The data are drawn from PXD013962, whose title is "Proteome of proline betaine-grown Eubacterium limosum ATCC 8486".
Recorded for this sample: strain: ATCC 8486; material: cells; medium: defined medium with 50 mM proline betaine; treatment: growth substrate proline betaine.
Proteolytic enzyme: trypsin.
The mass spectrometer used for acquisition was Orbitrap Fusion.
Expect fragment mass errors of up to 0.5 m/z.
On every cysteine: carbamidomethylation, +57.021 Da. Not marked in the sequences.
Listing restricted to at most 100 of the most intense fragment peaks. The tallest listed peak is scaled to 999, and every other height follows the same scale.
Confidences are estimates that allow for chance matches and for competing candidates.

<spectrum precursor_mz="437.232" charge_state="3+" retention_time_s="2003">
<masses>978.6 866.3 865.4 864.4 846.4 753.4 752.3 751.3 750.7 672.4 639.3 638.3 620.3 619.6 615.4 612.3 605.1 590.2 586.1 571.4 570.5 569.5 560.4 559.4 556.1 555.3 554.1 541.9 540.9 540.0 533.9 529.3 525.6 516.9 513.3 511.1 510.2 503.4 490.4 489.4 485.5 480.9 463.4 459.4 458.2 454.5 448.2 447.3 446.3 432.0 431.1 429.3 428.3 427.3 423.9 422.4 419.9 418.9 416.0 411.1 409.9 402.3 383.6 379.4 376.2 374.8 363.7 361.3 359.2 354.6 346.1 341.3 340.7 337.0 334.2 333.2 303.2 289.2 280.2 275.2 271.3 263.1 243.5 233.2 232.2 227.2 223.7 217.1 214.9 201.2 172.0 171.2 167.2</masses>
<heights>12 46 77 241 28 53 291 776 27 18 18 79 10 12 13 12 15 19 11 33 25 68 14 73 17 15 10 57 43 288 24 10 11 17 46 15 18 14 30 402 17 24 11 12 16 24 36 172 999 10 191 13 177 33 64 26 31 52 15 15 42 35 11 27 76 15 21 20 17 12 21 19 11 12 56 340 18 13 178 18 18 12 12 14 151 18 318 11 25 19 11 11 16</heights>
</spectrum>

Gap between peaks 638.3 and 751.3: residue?
The difference is 113.0, which corresponds to leucine or isoleucine (L/I), residue mass 113.1.

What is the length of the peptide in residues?
It has 11 residues.

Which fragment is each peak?
232.2 -> y2; 333.2 -> y3; 446.3 -> y4; 223.7 -> y4^2+; 559.4 -> y5; 280.2 -> y5^2+; 638.3 -> b5; 751.3 -> b6; 376.2 -> b6^2+; 864.4 -> b7; 489.4 -> b8^2+; 540.0 -> b9^2+; 428.3 -> y4-H2O; 846.4 -> b7-H2O; 423.9 -> b7-H2O^2+; 429.3 -> y4-H2O isotope; 447.3 -> y4 isotope; 560.4 -> y5 isotope; 639.3 -> b5 isotope; 752.3 -> b6 isotope; 865.4 -> b7 isotope

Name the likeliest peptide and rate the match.
#1 MLDYDLIITGR (0.99)

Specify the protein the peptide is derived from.
Electron transfer flavoprotein small subunit (B2M23_01175, A0AAC9W1U6), residues 107 to 117; number of other genes with the same peptide: 1.